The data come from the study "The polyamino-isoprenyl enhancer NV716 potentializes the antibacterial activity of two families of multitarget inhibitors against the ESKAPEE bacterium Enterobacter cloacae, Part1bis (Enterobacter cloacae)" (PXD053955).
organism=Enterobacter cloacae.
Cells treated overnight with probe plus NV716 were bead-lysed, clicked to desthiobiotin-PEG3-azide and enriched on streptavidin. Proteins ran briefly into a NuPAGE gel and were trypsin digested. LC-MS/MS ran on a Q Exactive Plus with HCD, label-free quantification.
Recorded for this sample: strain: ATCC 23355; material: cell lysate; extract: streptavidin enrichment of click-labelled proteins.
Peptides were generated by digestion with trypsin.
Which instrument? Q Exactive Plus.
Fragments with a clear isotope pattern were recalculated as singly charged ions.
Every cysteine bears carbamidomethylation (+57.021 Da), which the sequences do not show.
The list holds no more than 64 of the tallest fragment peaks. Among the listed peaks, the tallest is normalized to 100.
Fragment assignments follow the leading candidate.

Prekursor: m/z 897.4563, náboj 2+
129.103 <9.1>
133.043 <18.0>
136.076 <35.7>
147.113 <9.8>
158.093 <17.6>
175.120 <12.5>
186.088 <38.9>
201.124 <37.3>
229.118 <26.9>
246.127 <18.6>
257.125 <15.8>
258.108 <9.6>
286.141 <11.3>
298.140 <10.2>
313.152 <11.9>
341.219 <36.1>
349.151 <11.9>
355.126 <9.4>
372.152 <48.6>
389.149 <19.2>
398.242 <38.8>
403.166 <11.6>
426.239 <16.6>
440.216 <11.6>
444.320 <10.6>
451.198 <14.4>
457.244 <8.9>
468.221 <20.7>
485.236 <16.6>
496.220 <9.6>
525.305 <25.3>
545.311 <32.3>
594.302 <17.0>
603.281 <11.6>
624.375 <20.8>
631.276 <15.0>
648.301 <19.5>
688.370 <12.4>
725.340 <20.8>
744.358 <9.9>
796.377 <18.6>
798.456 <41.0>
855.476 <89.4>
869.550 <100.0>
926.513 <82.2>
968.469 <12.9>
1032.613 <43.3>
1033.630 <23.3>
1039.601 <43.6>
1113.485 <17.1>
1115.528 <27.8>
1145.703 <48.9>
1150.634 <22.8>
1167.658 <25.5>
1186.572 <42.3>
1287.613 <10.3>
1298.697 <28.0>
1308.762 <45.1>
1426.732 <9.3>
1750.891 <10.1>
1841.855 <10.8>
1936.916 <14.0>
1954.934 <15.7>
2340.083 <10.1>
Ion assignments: {"y9": 855.476, "y10": 926.513, "y11": 1039.601, "y8": 798.456, "y4": 398.242, "y3": 341.219, "imm(Y)": 136.076, "y5": 545.311, "y13": 1298.697, "y12": 1167.658, "y12-NH3": 1150.634, "a5": 468.221, "int(GYGA)": 349.151, "y1": 147.113, "b5": 496.220, "y1-H2O": 129.103}
Call: FGYGAMQLAGPGVFGPPK - confident, 99%
PTMs: none; Molecular formula: C85H124N20O21S; Calculated mass: 1792.8971 Da; Error: +0.5 ppm; Intensity explained: 35%; Cleavages seen: 10 of 17; Observed mass: 1792.898 Da; Order not shown by the fragments: F1-A5, P11-V13